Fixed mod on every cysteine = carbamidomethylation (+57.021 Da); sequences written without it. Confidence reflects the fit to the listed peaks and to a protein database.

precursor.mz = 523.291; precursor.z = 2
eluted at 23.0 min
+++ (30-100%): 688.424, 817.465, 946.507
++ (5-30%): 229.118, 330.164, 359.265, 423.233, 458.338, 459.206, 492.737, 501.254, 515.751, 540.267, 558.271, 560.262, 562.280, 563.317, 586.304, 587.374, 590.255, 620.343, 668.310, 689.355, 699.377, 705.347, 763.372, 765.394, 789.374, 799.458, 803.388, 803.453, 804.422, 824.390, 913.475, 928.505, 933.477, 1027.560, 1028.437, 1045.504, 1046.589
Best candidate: VEETEVVIK
Match probability: 0.99
Also possible: none in contention
PTMs: none
Matched intensity: 46%
Organism: Mus musculus
Measured neutral mass: 1044.567 Da
Cleavage: one end was not made by the enzyme
Annotated peaks: 229.118 [b2], 330.164 [a3], 359.265 [y3], 458.338 [y4], 459.206 [b4], 587.374 [y5], 688.424 [y6], 799.458 [y7-H2O], 817.465 [y7], 928.505 [y8-H2O], 946.507 [y8]

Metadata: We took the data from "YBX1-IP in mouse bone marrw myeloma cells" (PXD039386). The biological source of the sample is Mus musculus. Sample details: material: bone marrow myeloma cells; treatment: immunoprecipitation with anti-YBX1 antibody; extract: YBX1 immunoprecipitate, in-gel trypsin digest. The digest was prepared with trypsin. Setup: Q Exactive HF, CID.